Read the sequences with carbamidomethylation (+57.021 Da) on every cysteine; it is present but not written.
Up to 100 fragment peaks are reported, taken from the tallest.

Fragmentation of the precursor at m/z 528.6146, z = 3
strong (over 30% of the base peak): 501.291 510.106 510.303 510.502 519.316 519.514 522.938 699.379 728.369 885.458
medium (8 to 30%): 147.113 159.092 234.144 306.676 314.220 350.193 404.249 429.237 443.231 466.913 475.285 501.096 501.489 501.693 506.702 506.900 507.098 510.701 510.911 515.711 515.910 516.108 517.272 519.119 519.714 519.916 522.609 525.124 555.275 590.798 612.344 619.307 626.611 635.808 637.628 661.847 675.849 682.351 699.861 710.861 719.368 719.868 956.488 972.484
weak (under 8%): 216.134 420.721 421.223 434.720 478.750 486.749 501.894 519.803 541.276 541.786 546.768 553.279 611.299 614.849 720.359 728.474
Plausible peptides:
1. KGKGEQAWSHAGISK [almost certain]
Calculated monoisotopic mass: 1582.8216 Da
Precursor mass error: +0.2 ppm
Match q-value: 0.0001
Protein match: Titin (Ttn, A2ASS6)
Position in protein: 29291-29305
Organism: Mus musculus
Order taken from the database: G4-Q6
Interpreted peaks: y1 (147.113) | W immonium (159.092) | y2-H2O (216.134) | y2 (234.144) | y6 2+ (306.676) | b3 (314.220) | b7 2+ (350.193) | y4 (404.249) | b8-NH3 2+ (434.720) | b8 2+ (443.231) | y5 (475.285) | y9 2+ (478.750) | b9 2+ (486.749) | prec-H2O 3+ (522.609) | prec-NH3 3+ (522.938) | b10-NH3 2+ (546.768) | b10 2+ (555.275) | b11 2+ (590.798) | y6 (612.344) | b12 2+ (619.307) | y12 2+ (635.808) | b13 2+ (675.849) | b7-NH3 (682.351) | b7 (699.379) | y13 2+ (699.861) | b14-NH3 2+ (710.861) | b14 2+ (719.368) | y14-NH3 2+ (719.868) | y14 2+ (728.369) | b8 (885.458) | y9 (956.488) | b9 (972.484)

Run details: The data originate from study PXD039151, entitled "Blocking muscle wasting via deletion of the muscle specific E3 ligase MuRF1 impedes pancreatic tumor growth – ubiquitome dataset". In terms of species, the sample is from Mus musculus. The sample: material: tibialis anterior muscle (pooled); extract: diGly (K-ε-GG) ubiquitin remnant peptide enrichment. Peptides were produced with trypsin as the protease. Run on Orbitrap Fusion Lumos, fragmented with HCD.